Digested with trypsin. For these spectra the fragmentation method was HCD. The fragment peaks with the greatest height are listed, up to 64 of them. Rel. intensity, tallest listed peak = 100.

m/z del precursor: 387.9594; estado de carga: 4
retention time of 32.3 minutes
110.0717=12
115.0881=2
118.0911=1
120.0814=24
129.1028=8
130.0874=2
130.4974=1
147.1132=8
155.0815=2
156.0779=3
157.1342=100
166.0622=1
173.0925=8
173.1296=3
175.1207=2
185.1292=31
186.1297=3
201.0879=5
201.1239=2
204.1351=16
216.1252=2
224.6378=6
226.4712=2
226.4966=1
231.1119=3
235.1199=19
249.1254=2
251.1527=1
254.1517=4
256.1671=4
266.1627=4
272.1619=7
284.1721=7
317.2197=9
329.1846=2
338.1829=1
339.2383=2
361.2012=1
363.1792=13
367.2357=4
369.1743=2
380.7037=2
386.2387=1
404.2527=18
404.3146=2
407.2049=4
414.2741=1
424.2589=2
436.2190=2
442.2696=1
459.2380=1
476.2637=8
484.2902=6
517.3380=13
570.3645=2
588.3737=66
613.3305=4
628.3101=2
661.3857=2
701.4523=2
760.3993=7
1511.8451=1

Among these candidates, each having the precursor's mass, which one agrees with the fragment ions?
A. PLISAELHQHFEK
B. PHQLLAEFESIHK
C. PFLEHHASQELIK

Answer: B
b and y ion matches: 1 for A, 9 for B and 1 for C.

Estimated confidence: 99%
Fragment annotation: 110.07: H immonium | 120.08: F immonium | 129.10: y1-H2O+ | 130.09: y1-NH3+ | 147.11: y1+ | 235.12: b2+ | 266.16: y2-H2O+ | 284.17: y2+ | 338.18: int. SIH | 363.18: b3+ | 380.70: y6++ | 436.22: y7-H2O++ | 459.24: b4-NH3+ | 476.26: b4+ | 484.29: y4+ | 613.33: y5+ | 760.40: y6+